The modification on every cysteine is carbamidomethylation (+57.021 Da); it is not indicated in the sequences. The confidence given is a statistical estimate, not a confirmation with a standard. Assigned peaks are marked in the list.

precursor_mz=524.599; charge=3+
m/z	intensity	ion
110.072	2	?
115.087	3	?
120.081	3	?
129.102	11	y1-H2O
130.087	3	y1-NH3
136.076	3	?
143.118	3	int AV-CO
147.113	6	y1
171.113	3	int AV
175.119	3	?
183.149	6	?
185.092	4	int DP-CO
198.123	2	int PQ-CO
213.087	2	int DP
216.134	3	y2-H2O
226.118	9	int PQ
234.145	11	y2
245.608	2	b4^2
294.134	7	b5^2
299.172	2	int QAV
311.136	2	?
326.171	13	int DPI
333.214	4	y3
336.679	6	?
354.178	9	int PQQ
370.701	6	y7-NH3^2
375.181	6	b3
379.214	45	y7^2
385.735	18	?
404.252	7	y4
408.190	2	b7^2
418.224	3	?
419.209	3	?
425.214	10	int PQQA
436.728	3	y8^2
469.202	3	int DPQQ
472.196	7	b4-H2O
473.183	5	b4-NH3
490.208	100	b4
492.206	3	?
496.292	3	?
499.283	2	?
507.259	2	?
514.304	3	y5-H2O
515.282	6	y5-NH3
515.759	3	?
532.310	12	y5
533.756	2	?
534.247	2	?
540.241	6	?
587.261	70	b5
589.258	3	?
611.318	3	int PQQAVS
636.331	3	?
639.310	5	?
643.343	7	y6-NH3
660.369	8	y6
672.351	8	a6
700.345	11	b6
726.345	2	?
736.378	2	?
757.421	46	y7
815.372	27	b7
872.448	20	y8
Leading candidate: RSMDPIDPQQAVSK
ID confidence: very high
Other possibilities: none
Modifications: none
Theoretical neutral mass: 1570.7773 Da
Observed mass: 1570.775 Da

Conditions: Recorded for this sample: run type: standard. Fragmentation was done with HCD. The sample consists of synthetic peptides.